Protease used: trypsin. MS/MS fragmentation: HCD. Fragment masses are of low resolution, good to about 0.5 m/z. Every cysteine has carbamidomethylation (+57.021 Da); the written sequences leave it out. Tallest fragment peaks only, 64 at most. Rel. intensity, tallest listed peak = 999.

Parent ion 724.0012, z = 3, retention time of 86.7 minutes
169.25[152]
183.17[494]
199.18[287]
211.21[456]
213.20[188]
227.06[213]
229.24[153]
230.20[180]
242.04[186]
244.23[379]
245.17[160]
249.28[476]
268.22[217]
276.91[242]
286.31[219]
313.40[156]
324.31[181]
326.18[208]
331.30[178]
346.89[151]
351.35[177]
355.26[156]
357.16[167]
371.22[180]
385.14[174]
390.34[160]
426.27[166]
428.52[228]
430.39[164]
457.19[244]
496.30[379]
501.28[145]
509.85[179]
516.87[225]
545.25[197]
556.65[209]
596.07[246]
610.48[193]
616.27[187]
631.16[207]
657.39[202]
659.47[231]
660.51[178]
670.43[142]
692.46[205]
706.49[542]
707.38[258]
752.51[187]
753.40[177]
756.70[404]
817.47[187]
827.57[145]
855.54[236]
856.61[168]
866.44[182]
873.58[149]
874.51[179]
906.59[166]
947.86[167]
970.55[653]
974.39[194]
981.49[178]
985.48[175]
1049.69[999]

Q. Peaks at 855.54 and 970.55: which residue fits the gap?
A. Spacing 115.01 -> aspartate (D), residue mass 115.03.

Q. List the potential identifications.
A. GDPLLYTPDEVDYM[+15.9949]DVSPK
Certainty: 0.99

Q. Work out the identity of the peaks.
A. 244.23 = y2, 331.30 = y3, 346.89 = y6 2+, 355.26 = a4, 428.52 = y7 2+, 430.39 = y4, 496.30 = b5, 657.39 = y11 2+, 659.47 = b6, 692.46 = y6, 756.70 = y13 2+, 855.54 = y7, 970.55 = y8

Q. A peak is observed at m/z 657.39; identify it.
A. The ion y11 2+ gives the peak at m/z 657.39; it corresponds to the last 11 residues (DEVDYMDVSPK), charge 2+.

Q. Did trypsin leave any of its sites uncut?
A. Zero.

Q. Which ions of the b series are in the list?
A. b5 and b6.